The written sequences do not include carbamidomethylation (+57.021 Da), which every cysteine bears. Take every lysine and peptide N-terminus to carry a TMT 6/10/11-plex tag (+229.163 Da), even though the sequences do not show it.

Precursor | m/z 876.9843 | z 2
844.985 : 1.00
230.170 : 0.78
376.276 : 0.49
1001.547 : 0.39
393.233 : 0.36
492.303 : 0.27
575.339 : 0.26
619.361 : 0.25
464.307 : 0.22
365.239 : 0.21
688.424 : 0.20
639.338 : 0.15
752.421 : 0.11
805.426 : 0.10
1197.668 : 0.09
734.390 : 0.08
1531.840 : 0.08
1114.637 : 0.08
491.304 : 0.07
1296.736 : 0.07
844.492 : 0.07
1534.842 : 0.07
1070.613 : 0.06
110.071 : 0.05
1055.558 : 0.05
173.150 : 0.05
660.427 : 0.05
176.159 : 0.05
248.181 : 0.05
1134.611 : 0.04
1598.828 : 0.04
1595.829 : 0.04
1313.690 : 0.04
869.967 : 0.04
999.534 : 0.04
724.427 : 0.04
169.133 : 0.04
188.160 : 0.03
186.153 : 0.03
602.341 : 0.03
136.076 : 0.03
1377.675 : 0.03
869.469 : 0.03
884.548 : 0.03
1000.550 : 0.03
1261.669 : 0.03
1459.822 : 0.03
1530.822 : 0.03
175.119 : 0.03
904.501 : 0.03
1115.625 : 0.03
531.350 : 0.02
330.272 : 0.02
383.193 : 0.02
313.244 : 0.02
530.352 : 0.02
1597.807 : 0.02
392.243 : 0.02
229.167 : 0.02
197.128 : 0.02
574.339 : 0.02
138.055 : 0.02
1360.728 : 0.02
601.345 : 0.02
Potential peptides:
* YVM(ox)LPVADQDK, probability 0.99
Calculated mass: 1751.9534 Da | Precursor error: +0.4 ppm | Explained intensity: 83% | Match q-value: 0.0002
Fragment matches: 136.076 immonium Y; 169.133 internal PV-CO; 197.128 internal PV; 230.170 intact tag; 365.239 a1; 376.276 y1; 383.193 internal PVAD; 393.233 b1; 464.307 a2; 491.304 y2; 492.303 b2; 575.339 b3-CH4SO; 601.345 y3-H2O; 602.341 y3-NH3; 619.361 y3; 639.338 b3; 688.424 b4-CH4SO; 724.427 a4; 734.390 y4; 752.421 b4; 805.426 y5; 844.985 prec-CH4SO++; 884.548 b6-CH4SO; 904.501 y6; 1001.547 y7; 1070.613 b8-CH4SO; 1114.637 y8; 1134.611 b8; 1197.668 y9-CH4SO; 1261.669 y9; 1296.736 y10-CH4SO; 1313.690 b10-CH4SO; 1360.728 y10

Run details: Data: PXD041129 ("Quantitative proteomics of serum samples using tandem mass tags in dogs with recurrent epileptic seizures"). The sample was taken from Canis lupus. Sample details: material: serum. The proteins had been digested by trypsin. Recorded on Q Exactive.